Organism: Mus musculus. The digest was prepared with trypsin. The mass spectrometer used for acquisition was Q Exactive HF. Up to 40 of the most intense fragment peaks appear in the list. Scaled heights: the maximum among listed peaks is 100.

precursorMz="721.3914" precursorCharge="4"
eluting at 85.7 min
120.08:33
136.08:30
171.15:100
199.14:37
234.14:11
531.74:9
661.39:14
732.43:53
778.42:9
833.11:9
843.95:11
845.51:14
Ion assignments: 120.08: F immonium, 136.08: Y immonium, 171.15: a2, 199.14: b2, 234.14: y2, 661.39: y6, 732.43: y7, 778.42: y22^3+, 843.95: y16^2+, 845.51: y8
Best hit: VVTSYPNAVHKPPSGIENFLASLNLSK
Assignment confidence: probable
Mods: none | Monoisotopic mass: 2881.5338 Da | Cleavages seen: 7 of 26 | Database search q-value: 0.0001 | Protein match: 5'-3' exoribonuclease 1 (Xrn1, P97789) | Residues whose order the peaks leave open: T3-Y5, P6-K11, P12-F19, S22-L25, S26-K27